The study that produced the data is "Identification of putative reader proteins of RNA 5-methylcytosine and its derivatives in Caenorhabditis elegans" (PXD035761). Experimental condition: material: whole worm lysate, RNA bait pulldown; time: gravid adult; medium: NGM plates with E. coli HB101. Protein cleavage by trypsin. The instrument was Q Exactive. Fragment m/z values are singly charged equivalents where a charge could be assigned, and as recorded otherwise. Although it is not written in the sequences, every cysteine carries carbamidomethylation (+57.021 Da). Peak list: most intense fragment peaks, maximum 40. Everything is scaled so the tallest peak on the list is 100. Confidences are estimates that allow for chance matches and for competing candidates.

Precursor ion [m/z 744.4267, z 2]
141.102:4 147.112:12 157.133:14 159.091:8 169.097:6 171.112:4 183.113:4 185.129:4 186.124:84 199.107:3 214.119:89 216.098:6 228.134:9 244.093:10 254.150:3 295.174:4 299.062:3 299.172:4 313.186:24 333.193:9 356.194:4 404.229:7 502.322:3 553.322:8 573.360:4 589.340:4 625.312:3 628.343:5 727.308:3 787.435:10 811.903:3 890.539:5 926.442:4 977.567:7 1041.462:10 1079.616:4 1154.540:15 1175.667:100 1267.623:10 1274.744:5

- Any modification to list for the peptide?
  No reportable modification.

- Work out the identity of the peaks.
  [(147.112, "y(1)+"), (157.133, "int(LA-CO)"), (171.112, "int(GL)"), (185.129, "int(LA)"), (186.124, "a(2)+"), (199.107, "int(PT)"), (214.119, "b(2)+"), (295.174, "b(3)-H2O+"), (313.186, "b(3)+"), (502.322, "y(4)+"), (573.360, "y(5)+"), (890.539, "y(8)+"), (977.567, "y(9)+"), (1175.667, "y(11)+"), (1274.744, "y(12)+")]

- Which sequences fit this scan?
  NVVPTSFGLALIEK
Est. probability: 99%
Not ruled out: none